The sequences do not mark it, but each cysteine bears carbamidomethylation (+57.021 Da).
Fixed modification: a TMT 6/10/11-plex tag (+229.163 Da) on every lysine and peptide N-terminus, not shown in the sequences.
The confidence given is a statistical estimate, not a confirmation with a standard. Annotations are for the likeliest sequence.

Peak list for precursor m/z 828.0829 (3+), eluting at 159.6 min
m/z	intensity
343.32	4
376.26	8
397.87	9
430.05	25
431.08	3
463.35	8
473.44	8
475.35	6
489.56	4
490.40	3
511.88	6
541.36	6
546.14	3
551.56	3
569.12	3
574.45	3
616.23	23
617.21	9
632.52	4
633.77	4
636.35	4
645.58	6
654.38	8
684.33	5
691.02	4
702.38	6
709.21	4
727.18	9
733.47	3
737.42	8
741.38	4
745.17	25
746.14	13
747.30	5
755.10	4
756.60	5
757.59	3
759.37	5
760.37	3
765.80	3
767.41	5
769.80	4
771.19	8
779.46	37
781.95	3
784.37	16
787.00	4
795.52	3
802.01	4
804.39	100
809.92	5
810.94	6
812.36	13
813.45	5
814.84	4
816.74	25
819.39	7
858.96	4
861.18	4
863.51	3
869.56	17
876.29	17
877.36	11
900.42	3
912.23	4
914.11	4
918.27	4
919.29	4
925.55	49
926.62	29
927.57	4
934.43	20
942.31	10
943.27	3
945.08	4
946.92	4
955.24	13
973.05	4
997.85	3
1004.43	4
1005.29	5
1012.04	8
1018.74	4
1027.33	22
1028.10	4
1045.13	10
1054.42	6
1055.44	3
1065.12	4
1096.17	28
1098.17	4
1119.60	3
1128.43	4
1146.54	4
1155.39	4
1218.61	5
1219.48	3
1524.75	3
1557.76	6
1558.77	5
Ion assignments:
430.05	y3+ +HCN
616.23	y4+ +W
745.17	y5+ +E
876.29	y6+ +M
779.46	y12++
343.32	b1+ +L
541.36	b3+ +PT
654.38	b4+ +I
741.38	b5+ +S
812.36	b6+ +A
925.55	b7+ +L
804.39	b13++
869.56	b14++ +M
934.43	b15++ +E
1027.33	b16++ +W
727.18	y5-H2O+
636.35	b4-H2O+
431.08	y3+ M+1
617.21	y4+ M+1
746.14	y5+ M+1
813.45	b6+ M+1
877.36	y6+ M+1
926.62	b7+ M+1
Best hit: LPTISALPLEDNLMEWHCN
Estimated confidence: very high
Modifications: only the fixed ones
Formula: C107[13C]4H173N26[15N]O33S2
Calculated monoisotopic mass: 2481.2235 Da
Precursor mass error: +1.4 ppm
Explained intensity: 52%
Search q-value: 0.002
Protein's organism: Paratrimastix pyriformis
Measured neutral mass: 2481.227 Da
Termini: one end was not made by the enzyme
Order not shown by the fragments: P2-T3, P8-L13, H17-N19

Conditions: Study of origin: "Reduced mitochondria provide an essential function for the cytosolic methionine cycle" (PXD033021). The biological material was derived from Paratrimastix pyriformis. Sample details: material: cells; tmt channels: differential centrifugation subcellular fractions (LOPIT). Proteins were cut into peptides with trypsin. Instrument and fragmentation method: Orbitrap Fusion, CID. Fragment masses are of low resolution, good to about 0.5 m/z.